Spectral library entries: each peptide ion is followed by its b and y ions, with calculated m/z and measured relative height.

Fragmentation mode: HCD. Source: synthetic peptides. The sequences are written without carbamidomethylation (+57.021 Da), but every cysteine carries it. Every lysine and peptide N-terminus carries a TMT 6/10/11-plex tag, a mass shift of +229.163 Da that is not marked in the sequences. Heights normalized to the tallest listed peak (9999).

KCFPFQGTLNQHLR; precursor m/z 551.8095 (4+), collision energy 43
```
175.119 (4099) (y1)
213.135 (300) (y3²⁺)
288.203 (1400) (y2)
294.218 (1700) (b1²⁺)
334.185 (200) (y5²⁺)
374.233 (4099) (b2²⁺)
425.262 (1200) (y3)
447.767 (9999) (b3²⁺)
496.294 (900) (b4²⁺)
553.320 (900) (y4)
569.828 (3000) (b5²⁺)
587.428 (600) (b1)
633.857 (1500) (b6²⁺)
662.368 (1400) (b7²⁺)
667.363 (2199) (y5)
712.892 (300) (b8²⁺)
747.459 (300) (b2)
780.448 (900) (y6)
881.495 (200) (y7)
894.527 (300) (b3)
938.517 (700) (y8)
1066.575 (200) (y9)
```

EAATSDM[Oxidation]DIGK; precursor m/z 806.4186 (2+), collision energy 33
```
359.213 (6699) (b1)
376.276 (2500) (y1)
430.250 (4099) (b2)
433.297 (6801) (y2)
501.287 (5600) (b3)
546.381 (9999) (y3)
602.335 (3899) (b4)
661.408 (2400) (y4)
689.367 (1100) (b5)
804.394 (9301) (b6)
808.444 (2300) (y5)
1010.503 (700) (y7)
1066.456 (3999) (b8)
1111.550 (1000) (y8)
1179.540 (1000) (b9)
1182.587 (1100) (y9)
1253.625 (1800) (y10)
```

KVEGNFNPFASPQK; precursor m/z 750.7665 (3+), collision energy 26
```
301.197 (1600) (y3²⁺)
343.752 (100) (b2²⁺)
344.713 (600) (y4²⁺)
376.276 (900) (y1)
408.273 (500) (b3²⁺)
436.784 (100) (b4²⁺)
493.805 (900) (b5²⁺)
502.292 (2300) (y7²⁺)
504.334 (400) (y2)
559.314 (200) (y8²⁺)
567.340 (1400) (b6²⁺)
587.428 (200) (b1)
601.387 (6498) (y3)
624.361 (9999) (b7²⁺)
672.887 (1500) (b8²⁺)
686.497 (100) (b2)
688.419 (4099) (y4)
746.422 (3601) (b9²⁺)
759.456 (2800) (y5)
781.940 (3798) (b10²⁺)
815.539 (200) (b3)
825.456 (3100) (b11²⁺)
906.525 (800) (y6)
938.012 (200) (b13²⁺)
986.604 (400) (b5)
1003.577 (2700) (y7)
1117.620 (300) (y8)
1133.672 (500) (b6)
1247.715 (1800) (b7)
1562.873 (100) (b10)
1649.905 (100) (b11)
```